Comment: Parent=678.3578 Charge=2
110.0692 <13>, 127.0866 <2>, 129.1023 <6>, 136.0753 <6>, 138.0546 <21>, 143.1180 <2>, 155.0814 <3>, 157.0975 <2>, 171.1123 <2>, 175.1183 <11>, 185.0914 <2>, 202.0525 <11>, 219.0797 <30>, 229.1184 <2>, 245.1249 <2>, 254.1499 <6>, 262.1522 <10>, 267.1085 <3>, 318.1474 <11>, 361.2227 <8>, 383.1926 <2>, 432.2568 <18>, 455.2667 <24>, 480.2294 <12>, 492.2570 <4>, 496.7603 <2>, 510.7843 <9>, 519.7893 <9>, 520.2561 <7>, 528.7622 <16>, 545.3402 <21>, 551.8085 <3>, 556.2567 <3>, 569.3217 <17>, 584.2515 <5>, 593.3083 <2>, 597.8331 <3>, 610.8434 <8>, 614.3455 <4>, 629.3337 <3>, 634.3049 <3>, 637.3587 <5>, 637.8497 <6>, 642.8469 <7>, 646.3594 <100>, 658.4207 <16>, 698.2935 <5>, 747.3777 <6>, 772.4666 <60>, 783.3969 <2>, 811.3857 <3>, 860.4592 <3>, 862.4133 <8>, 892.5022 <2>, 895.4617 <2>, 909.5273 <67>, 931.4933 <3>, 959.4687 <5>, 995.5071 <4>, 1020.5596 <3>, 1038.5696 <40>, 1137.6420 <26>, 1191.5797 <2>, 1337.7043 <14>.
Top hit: AM[+15.9949]VEHNLLAVSR
Conf.: near certain
Modified residues: oxidation on M2
Precursor error: -1.2 ppm
Share of listed intensity explained: 78%
Organism: Sordaria macrospora
Measured neutral mass: 1354.701 Da
Order not shown by the fragments: none
Fragment matches: 110.0692 = Imm-H | 143.1180 = AV-CO internal | 155.0814 = b2-CH4SO | 171.1123 = AV internal | 175.1183 = y1 | 219.0797 = b2 | 229.1184 = VE internal | 245.1249 = y2-NH3 | 254.1499 = b3-CH4SO | 262.1522 = y2 | 267.1085 = EH internal | 318.1474 = b3 | 361.2227 = y3 | 383.1926 = b4-CH4SO | 432.2568 = y4 | 455.2667 = y8 2+ | 510.7843 = y9-H2O 2+ | 519.7893 = y9 2+ | 545.3402 = y5 | 556.2567 = a5 | 569.3217 = y10 2+ | 584.2515 = b5 | 610.8434 = y11-CH4SO 2+ | 642.8469 = y11 2+ | 646.3594 = precursor-CH4SO 2+ | 658.4207 = y6 | 698.2935 = b6 | 747.3777 = b7-CH4SO | 772.4666 = y7 | 811.3857 = b7 | 860.4592 = b8-CH4SO | 892.5022 = y8-NH3 | 909.5273 = y8 | 995.5071 = b9 | 1020.5596 = y9-H2O | 1038.5696 = y9 | 1137.6420 = y10

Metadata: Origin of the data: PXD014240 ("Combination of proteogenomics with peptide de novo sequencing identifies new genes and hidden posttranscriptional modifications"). The sample was obtained from Sordaria macrospora. Conditions of this sample: strain: R19027 (wild type); genotype: wild type; genome: PRJNA391581; material: mycelium; time: 7 days; medium: BMM liquid medium; method: trypsin digestion, pH 8. Cleavage enzyme: trypsin.